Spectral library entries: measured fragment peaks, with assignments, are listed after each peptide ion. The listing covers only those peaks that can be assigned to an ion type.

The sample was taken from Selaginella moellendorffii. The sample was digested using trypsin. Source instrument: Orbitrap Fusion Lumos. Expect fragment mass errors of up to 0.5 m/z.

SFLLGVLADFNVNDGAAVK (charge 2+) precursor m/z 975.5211
1804.27: 173 "b18"
1491.06: 187 "y15 13C"
1490.07: 313 "y15"
1334.96: 664 "y13 13C"
1334.00: 831 "y13"
1278.03: 283 "b12 13C"
1277.13: 309 "b12"
1221.71: 350 "y12 13C"
1220.86: 681 "y12"
1177.84: 119 "b11"
1150.80: 682 "y11 13C"
1149.78: 999 "y11"
1063.78: 161 "b10"
1045.91: 127 "b10-H2O"
1035.75: 258 "y10 13C"
1034.91: 463 "y10"
932.12: 438 "y18++"
887.72: 334 "y9"
773.52: 164 "y8"
675.52: 102 "y7 13C"
674.55: 253 "y7"
617.53: 264 "b6"
599.55: 149 "b6-H2O"
ID confidence: 99%

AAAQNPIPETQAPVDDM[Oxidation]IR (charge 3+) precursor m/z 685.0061
993.72: 38 "b10"
933.64: 104 "y8 13C"
932.66: 180 "y8"
862.60: 492 "y7 13C"
861.58: 999 "y7"
856.83: 136 "y15++"
799.74: 268 "y14++"
764.51: 76 "y6"
694.69: 128 "y12++"
666.51: 431 "b7"
665.41: 179 "y5"
650.46: 65 "b7-NH3 13C"
649.57: 187 "b7-NH3"
597.07: 845 "b12++"
561.41: 117 "b11++"
552.48: 149 "b11-H2O++"
550.31: 60 "y4"
466.93: 145 "y8++"
456.38: 89 "b5"
431.38: 468 "y7++"
ID confidence: 99%